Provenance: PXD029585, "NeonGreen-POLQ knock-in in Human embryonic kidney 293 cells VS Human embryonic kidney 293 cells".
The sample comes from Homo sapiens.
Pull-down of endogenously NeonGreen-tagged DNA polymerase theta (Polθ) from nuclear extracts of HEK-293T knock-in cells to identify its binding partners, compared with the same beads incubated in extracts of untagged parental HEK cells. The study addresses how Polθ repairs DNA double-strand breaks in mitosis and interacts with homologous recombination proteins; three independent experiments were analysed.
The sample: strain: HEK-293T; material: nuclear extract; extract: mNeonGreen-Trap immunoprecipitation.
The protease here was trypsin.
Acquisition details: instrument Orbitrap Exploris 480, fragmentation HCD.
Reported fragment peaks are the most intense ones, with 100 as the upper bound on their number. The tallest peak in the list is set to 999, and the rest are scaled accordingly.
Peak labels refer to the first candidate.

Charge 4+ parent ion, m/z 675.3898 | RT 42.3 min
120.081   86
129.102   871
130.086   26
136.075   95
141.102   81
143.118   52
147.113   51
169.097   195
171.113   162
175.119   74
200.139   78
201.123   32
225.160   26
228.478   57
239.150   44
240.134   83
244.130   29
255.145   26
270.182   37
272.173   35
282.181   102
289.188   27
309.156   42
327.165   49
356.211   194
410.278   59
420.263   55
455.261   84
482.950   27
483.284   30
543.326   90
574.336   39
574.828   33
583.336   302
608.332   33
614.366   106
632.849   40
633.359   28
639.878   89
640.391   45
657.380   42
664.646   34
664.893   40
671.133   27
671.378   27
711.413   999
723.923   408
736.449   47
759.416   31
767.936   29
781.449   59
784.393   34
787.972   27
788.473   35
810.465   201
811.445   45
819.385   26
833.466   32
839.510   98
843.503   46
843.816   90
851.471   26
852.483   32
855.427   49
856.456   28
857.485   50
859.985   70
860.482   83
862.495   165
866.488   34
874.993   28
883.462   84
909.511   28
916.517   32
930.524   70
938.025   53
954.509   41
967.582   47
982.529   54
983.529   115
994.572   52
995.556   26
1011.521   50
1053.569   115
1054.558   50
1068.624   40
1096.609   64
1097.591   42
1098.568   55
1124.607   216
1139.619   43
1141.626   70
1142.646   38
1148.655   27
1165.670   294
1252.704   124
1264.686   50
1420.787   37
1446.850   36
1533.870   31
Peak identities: y7 711.413, y14++ 723.923, y11++ 583.336, y11 1165.670, b12 1124.607, y24+++ 810.465, int. PA 169.097, y7++ 356.211, y26+++ 862.495, b2 171.113, b13 1252.704, b11 1053.569, y6 614.366, int. PAL 282.181, y8 839.510, y5 543.326, y12++ 639.878, b9 883.462, int. PTQK 455.261, int. PA-CO 141.102, int. AK 200.139, y1 175.119, b19++ 930.524, a12 1096.609, y23+++ 781.449, int. KPAL 410.278, y8++ 420.263, b10 982.529, a2 143.118, b20++ 994.572, b18-H2O++ 857.485, int. PTQ 327.165, y9 967.582, b7 657.380, int. PTQ-H2O 309.156, y10 1068.624, y11-H2O++ 574.336, b3 270.182, b15 1420.787, y14 1446.850, y2 272.173, y15++ isotope 788.473, b18++ 866.488, y11-NH3++ 574.828, b16 1533.870, y14+++ isotope 483.284, int. GVS 244.130, y14+++ 482.950, y15++ 787.972, y11-NH3 1148.655, prec-NH3++++ 671.133, prec-NH3++++ isotope 671.378, y2-NH3 255.145
Leading candidate: LGVSGSRPEVAAKPALPTQKPAGTLPR [99%]
Mods: none
Theoretical neutral mass: 2697.5290 Da
Precursor mass error: +0.4 ppm
Share of listed intensity explained: 65%
Cleavages seen: 20 of 26
From protein: Uncharacterized protein KIAA1671 (KIAA1671, Q9BY89)
Position in protein: 169-195
Organism: Homo sapiens
Observed mass: 2697.530 Da